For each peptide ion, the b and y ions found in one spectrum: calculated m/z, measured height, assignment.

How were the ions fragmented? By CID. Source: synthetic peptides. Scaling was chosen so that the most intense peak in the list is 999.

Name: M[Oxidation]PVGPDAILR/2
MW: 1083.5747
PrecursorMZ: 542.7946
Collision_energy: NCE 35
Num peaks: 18
175.1190 30 y1
245.0954 194 b2
288.2030 134 y2
342.7056 134 y6^2+
344.1638 298 b3
371.2163 30 y7^2+
401.2871 224 y3
420.7505 104 y8^2+
469.2769 104 y9^2+
472.3242 194 y4
587.3511 104 y5
613.2650 30 b6
684.4039 328 y6
741.4254 999 y7
797.3862 15 b8
840.4938 268 y8
910.4703 30 b9
937.5466 60 y9

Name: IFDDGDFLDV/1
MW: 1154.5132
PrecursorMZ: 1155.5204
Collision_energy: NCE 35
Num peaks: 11
376.1867 40 b3
491.2137 50 b4
548.2351 70 b5
663.2620 160 b6
665.3141 20 y6
780.3410 50 y7
810.3304 250 b7
895.3680 110 y8
923.4146 460 b8
1038.4415 999 b9
1042.4364 40 y9

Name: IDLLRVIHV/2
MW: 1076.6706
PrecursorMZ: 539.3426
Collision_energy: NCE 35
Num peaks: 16
229.1183 20 b2
255.1452 200 y2
342.2024 20 b3
368.2292 30 y3
425.2871 500 y7^2+
467.2976 490 y4
480.8031 999 b8^2+
482.8005 80 y8^2+
611.3875 30 b5
623.3987 50 y5
710.4559 70 b6
736.4828 50 y6
823.5400 509 b7
849.5669 50 y7
960.5989 30 b8
964.5938 20 y8

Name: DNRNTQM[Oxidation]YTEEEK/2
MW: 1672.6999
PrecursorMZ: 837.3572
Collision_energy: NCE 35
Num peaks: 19
276.1554 36 y2
399.6794 18 y6^2+
405.1980 36 y3
500.2212 36 b4
534.2406 36 y4
601.2689 54 b5
635.2883 54 y5
722.8223 18 y11^2+
729.3275 91 b6
764.3044 73 b12^2+
779.8438 999 y12^2+
798.3516 109 y6
876.3629 36 b7
945.3870 36 y7
1039.4261 127 b8
1140.4739 73 b9
1269.5165 54 b10
1398.5591 127 b11
1527.6017 73 b12

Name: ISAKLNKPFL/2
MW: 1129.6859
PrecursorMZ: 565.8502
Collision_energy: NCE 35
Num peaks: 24
201.1234 64 b2
257.1734 38 b5^2+
272.1605 26 b3
279.1703 128 y2
309.6841 64 y5^2+
314.1949 26 b6^2+
376.2231 692 y3
400.2554 269 b4
426.7687 128 b8^2+
430.2737 282 y7^2+
465.7922 461 y8^2+
500.3029 525 b9^2+
504.3181 435 y4
509.3082 999 y9^2+
513.3395 384 b5
618.3610 384 y5
627.3824 218 b6
731.4450 602 y6
755.4774 666 b7
852.5302 64 b8
859.5400 154 y7
930.5771 192 y8
999.5986 38 b9
1017.6091 77 y9

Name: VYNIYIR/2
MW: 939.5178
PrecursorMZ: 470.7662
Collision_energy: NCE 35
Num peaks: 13
175.1190 40 y1
263.1390 280 b2
288.2030 60 y2
339.7003 30 y5^2+
377.1819 180 b3
421.2320 30 y6^2+
451.2664 400 y3
490.2660 130 b4
564.3504 200 y4
653.3293 40 b5
678.3933 999 y5
766.4134 40 b6
841.4567 60 y6

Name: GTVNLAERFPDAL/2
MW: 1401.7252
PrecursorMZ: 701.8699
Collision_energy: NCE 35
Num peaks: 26
203.1390 20 y2
372.1878 10 b4
415.2187 250 y4
421.2299 10 b8^2+
424.2191 20 y7^2+
459.7376 20 y8^2+
485.2718 60 b5
494.7642 20 b9^2+
516.2797 20 y9^2+
543.2905 60 b10^2+
556.3090 50 b6
562.2871 210 y5
573.3011 80 y10^2+
600.8040 110 b11^2+
622.8353 130 y11^2+
636.3226 569 b12^2+
673.3591 999 y12^2+
685.3515 80 b7
718.3882 140 y6
841.4526 230 b8
847.4308 180 y7
918.4680 310 y8
988.5211 539 b9
1031.5520 40 y9
1145.5950 60 y10
1200.6007 60 b11

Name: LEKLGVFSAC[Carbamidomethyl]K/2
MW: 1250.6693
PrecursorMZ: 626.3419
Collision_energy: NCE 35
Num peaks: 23
243.1339 50 b2
271.1708 20 b5^2+
307.1435 40 y2
356.1783 10 y6^2+
371.2289 130 b3
378.1806 30 y3
465.2126 140 y4
473.2738 20 b9^2+
484.3130 440 b4
505.2786 999 y9^2+
541.3344 130 b5
553.2892 50 b10^2+
569.7999 230 y10^2+
612.2810 330 y5
640.4028 140 b6
711.3494 110 y6
768.3709 959 y7
787.4713 80 b7
874.5033 50 b8
881.4550 709 y8
945.5404 50 b9
1009.5499 200 y9
1105.5710 90 b10